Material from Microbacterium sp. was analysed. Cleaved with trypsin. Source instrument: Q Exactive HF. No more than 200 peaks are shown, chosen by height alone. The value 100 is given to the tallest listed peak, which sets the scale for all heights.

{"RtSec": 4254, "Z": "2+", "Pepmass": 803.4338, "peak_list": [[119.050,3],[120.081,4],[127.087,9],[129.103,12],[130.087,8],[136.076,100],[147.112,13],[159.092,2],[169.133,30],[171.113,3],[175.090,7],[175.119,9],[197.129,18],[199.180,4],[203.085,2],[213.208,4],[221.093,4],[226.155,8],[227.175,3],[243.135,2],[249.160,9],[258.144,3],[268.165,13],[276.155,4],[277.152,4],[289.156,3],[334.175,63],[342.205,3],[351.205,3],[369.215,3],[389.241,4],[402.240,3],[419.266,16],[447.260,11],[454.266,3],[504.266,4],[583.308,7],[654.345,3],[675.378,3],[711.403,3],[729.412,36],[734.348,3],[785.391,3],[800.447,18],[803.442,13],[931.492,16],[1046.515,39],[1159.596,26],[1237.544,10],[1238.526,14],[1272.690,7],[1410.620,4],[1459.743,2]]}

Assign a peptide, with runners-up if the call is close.
LGYLLDMAPKDLEK (99%)

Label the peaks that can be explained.
y1 147.112, y2 276.155, y3 389.241, y4 504.266, y6 729.412, y7 800.447, y8 931.492, y9 1046.515, y10 1159.596, y11 1272.690, b2 171.113, b3 334.175, b4 447.260, b6 675.378, b13 1459.743, y1-H2O 129.103, y1-NH3 130.087, y2-H2O 258.144, y6-H2O 711.403, a4 419.266, internal MA-CO 175.090, internal LL-CO 199.180, internal MA 203.085, internal GY 221.093, internal PK 226.155, internal LL 227.175, internal LE 243.135, internal YL-CO 249.160, internal YL 277.152, internal PKDL 454.266, internal PKDLE 583.308, immonium Y 136.076